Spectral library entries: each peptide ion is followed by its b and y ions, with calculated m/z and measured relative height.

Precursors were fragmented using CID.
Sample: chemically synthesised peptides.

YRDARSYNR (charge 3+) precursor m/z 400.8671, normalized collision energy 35
(145.085 0.01) y2 2+
(175.119 0.02) y1
(218.103 0.01) b3 2+
(226.616 0.01) y3 2+
(270.132 0.01) y4 2+
(289.162 0.01) y2
(320.172 0.04) b2
(331.672 0.02) b5 2+
(348.183 0.01) y5 2+
(375.188 0.09) b6 2+
(383.701 1.00) y6 2+
(435.199 0.32) b3
(441.215 0.09) y7 2+
(452.225 0.01) y3
(456.720 0.01) b7 2+
(506.236 0.01) b4
(513.741 0.03) b8 2+
(519.265 0.01) y8 2+
(539.257 0.02) y4
(749.369 0.01) b6
(912.432 0.01) b7

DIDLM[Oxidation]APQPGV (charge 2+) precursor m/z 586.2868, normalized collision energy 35
(175.108 0.01) y2
(229.118 0.13) b2
(272.160 0.21) y3
(344.145 0.08) b3
(400.219 0.06) y4
(457.229 0.08) b4
(497.272 0.14) y5
(568.309 1.00) y6
(604.265 0.19) b5
(675.302 0.14) b6
(715.344 0.12) y7
(772.355 0.09) b7
(828.428 0.14) y8
(900.413 0.35) b8
(943.455 0.08) y9
(997.466 0.02) b9
(1054.487 0.16) b10
(1056.539 0.03) y10

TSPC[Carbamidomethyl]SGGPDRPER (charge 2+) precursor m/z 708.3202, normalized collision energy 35
(286.140 0.02) b3
(304.162 0.01) y2
(385.201 0.03) y6 2+
(401.214 0.52) y3
(413.712 0.04) y7 2+
(442.223 0.03) y8 2+
(446.170 0.02) b4
(485.739 0.05) y9 2+
(508.217 0.01) b10 2+
(533.202 0.02) b5
(557.315 1.00) y4
(565.754 0.02) y10 2+
(590.224 0.01) b6
(614.280 0.52) y11 2+
(621.264 0.01) b12 2+
(647.245 0.04) b7
(657.796 0.04) y12 2+
(672.342 0.19) y5
(769.395 0.03) y6
(826.417 0.03) y7
(859.325 0.32) b9
(883.438 0.02) y8
(970.470 0.02) y9
(1015.426 0.26) b10
(1130.501 0.01) y10
(1227.553 0.01) y11
(1241.521 0.25) b12

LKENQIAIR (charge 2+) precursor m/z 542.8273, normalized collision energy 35
(175.119 0.05) y1
(242.186 0.14) b2
(243.140 0.02) b4 2+
(288.203 0.04) y2
(359.240 0.14) y3
(363.711 0.01) b6 2+
(371.229 0.10) b3
(399.229 0.01) b7 2+
(422.238 0.01) y7 2+
(472.324 0.10) y4
(485.272 0.02) b4
(486.285 0.45) y8 2+
(600.383 0.06) y5
(613.330 0.03) b5
(714.426 0.27) y6
(726.414 0.07) b6
(797.452 0.04) b7
(843.468 1.00) y7
(910.536 0.10) b8
(971.563 0.01) y8

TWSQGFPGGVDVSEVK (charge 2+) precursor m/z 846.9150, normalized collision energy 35
(246.181 0.01) y2
(288.134 0.03) b2
(375.166 0.02) b3
(375.224 0.02) y3
(445.235 0.01) y9 2+
(462.256 0.04) y4
(493.761 0.01) y10 2+
(503.225 0.03) b4
(560.246 0.01) b5
(561.324 0.04) y5
(567.295 0.01) y11 2+
(595.806 0.01) y12 2+
(676.351 0.09) y6
(703.352 0.13) y14 2+
(707.315 0.15) b6
(775.420 0.03) y7
(796.391 0.02) y15 2+
(804.367 0.02) b7
(832.441 0.05) y8
(861.389 0.01) b8
(889.463 0.04) y9
(918.410 0.01) b9
(986.515 1.00) y10
(1017.479 0.03) b10
(1132.506 0.02) b11
(1133.584 0.09) y11
(1190.605 0.14) y12
(1231.574 0.03) b12
(1318.606 0.03) b13
(1318.664 0.03) y13
(1405.696 0.07) y14
(1447.649 0.03) b14
(1546.717 0.03) b15

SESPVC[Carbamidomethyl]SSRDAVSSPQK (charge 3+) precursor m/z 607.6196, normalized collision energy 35
(186.616 0.01) y3 2+
(217.082 0.10) b2
(230.132 0.01) y4 2+
(275.171 0.01) y2
(304.114 0.05) b3
(323.182 0.01) y6 2+
(358.701 0.01) y7 2+
(372.224 0.01) y3
(401.167 0.01) b4
(416.214 0.01) y8 2+
(459.256 0.02) y4
(494.265 0.01) y9 2+
(495.719 0.01) b9 2+
(500.235 0.01) b5
(537.781 0.01) y10 2+
(546.288 0.07) y5
(553.233 0.01) b10 2+
(581.297 0.03) y11 2+
(588.751 0.07) b11 2+
(638.285 0.05) b12 2+
(645.357 0.04) y6
(660.266 0.01) b6
(661.312 0.04) y12 2+
(681.801 0.01) b13 2+
(710.846 0.02) y13 2+
(716.394 0.01) y7
(725.317 0.01) b14 2+
(747.298 0.01) b7
(759.372 0.47) y14 2+
(773.844 0.01) b15 2+
(802.888 1.00) y15 2+
(831.421 0.01) y8
(834.330 0.01) b8
(867.410 0.01) y16 2+
(987.522 0.01) y9
(990.431 0.01) b9
(1105.458 0.01) b10
(1176.495 0.01) b11
(1362.595 0.01) b13

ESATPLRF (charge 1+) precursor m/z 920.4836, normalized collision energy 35
(288.119 0.01) b3
(322.187 0.05) y2
(389.167 0.01) b4
(435.271 0.01) y3
(486.219 0.02) b5
(532.324 0.15) y4
(599.304 0.02) b6
(633.372 0.05) y5
(704.409 0.06) y6
(755.405 0.61) b7
(791.441 1.00) y7

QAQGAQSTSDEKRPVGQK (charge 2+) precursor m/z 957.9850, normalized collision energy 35
(328.162 0.02) b3
(332.193 0.04) y3
(431.261 0.01) y4
(456.220 0.01) b5
(528.314 0.08) y5
(684.415 0.07) y6
(794.408 0.04) y15 2+
(812.510 0.17) y7
(858.437 0.09) y16 2+
(859.390 0.08) b9
(941.553 1.00) y8
(974.417 0.01) b10
(1103.460 0.01) b11
(1143.612 0.06) y10
(1231.555 0.01) b12
(1244.659 0.05) y11
(1331.691 0.08) y12
(1387.656 0.01) b13
(1530.787 0.01) y14
(1583.777 0.01) b15
(1786.904 0.01) y17

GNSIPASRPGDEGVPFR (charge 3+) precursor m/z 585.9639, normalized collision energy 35
(172.072 0.03) b2
(175.119 0.01) y1
(210.124 0.01) y3 2+
(259.104 0.17) b3
(288.169 0.01) y5 2+
(322.187 0.01) y2
(372.188 1.00) b4
(392.209 0.02) b8 2+
(410.203 0.01) y7 2+
(419.240 0.07) y3
(438.714 0.01) y8 2+
(469.241 0.02) b5
(469.246 0.02) b10 2+
(487.241 0.11) y9 2+
(518.309 0.05) y4
(526.760 0.03) b11 2+
(540.278 0.03) b6
(565.291 0.11) y10 2+
(575.330 0.06) y5
(591.281 0.01) b12 2+
(608.807 0.13) y11 2+
(619.792 0.01) b13 2+
(627.310 0.03) b7
(644.326 0.13) y12 2+
(669.326 0.10) b14 2+
(704.373 0.07) y6
(749.394 0.56) y14 2+
(783.411 0.07) b8
(791.386 0.01) b16 2+
(792.910 0.56) y15 2+
(819.400 0.01) y7
(849.932 0.01) y16 2+
(876.421 0.01) y8
(880.464 0.01) b9
(937.485 0.01) b10
(973.474 0.03) y9
(1052.512 0.01) b11
(1129.575 0.01) y10

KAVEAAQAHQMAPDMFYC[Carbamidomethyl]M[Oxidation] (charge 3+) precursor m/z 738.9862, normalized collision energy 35
(214.629 0.01) b4 2+
(250.147 0.01) b5 2+
(299.208 0.01) b3
(326.084 0.15) y2
(385.214 0.01) b8 2+
(428.250 0.01) b4
(453.743 0.01) b9 2+
(489.147 0.19) y3
(499.287 0.01) b5
(517.773 0.02) b10 2+
(570.325 0.01) b6
(583.293 0.08) b11 2+
(618.811 0.18) b12 2+
(636.216 0.11) y4
(667.338 0.02) b13 2+
(698.383 0.04) b7
(723.769 0.03) y11 2+
(724.851 0.12) b14 2+
(759.288 0.01) y12 2+
(767.256 0.02) y5
(769.420 0.01) b8
(790.371 0.28) b15 2+
(823.317 0.01) y13 2+
(858.836 0.01) y14 2+
(863.906 0.72) b16 2+
(882.283 0.01) y6
(894.354 0.01) y15 2+
(906.479 0.01) b9
(945.437 1.00) b17 2+
(958.875 0.02) y16 2+
(979.336 0.12) y7
(1008.410 0.01) y17 2+
(1025.453 0.59) b18 2+
(1034.538 0.01) b10
(1043.928 0.01) y18 2+
(1050.373 0.03) y8
(1165.578 0.03) b11
(1181.413 0.01) y9
(1236.615 0.01) b12
(1309.472 0.01) y10
(1446.531 0.01) y11
(1448.695 0.01) b14

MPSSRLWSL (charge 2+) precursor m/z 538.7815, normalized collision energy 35
(219.134 0.12) y2
(229.101 0.05) b2
(280.136 0.01) b5 2+
(316.133 0.02) b3
(381.219 0.01) y6 2+
(403.165 0.01) b4
(405.213 0.04) y3
(424.735 0.03) y7 2+
(429.718 0.11) b7 2+
(473.234 1.00) b8 2+
(473.261 1.00) y8 2+
(518.297 0.02) y4
(559.266 0.03) b5
(672.350 0.09) b6
(674.398 0.02) y5
(761.430 0.04) y6
(848.462 0.21) y7
(858.429 0.26) b7
(945.461 0.31) b8
(945.515 0.31) y8